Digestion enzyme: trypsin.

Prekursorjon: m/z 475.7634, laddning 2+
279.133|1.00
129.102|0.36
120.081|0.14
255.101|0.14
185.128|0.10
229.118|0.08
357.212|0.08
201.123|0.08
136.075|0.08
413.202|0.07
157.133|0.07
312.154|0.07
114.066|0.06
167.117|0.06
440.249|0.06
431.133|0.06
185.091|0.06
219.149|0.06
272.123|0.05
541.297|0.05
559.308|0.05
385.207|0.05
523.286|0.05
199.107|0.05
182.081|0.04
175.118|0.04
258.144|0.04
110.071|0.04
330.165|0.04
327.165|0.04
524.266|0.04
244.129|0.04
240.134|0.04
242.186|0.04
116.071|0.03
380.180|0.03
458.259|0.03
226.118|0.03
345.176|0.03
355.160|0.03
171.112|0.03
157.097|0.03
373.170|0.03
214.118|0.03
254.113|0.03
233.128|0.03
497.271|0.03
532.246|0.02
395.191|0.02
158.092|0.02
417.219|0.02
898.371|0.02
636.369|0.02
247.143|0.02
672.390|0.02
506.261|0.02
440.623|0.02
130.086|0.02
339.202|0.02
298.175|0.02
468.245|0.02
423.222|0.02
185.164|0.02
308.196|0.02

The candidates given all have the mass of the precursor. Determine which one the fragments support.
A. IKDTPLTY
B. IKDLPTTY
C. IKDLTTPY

IKDLTTPY, candidate C. Matched b and y fragment ions: 4 for A, 3 for B and 6 for C.

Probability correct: 0.90
Peaks accounted for: Imm-Y = 136.075; y1 = 182.081; b2 = 242.186; y2 = 279.133; int DLT-H2O = 312.154; int DLT = 330.165; b3-H2O = 339.202; b3 = 357.212; y3 = 380.180; int KDLT = 458.259; b6 = 672.390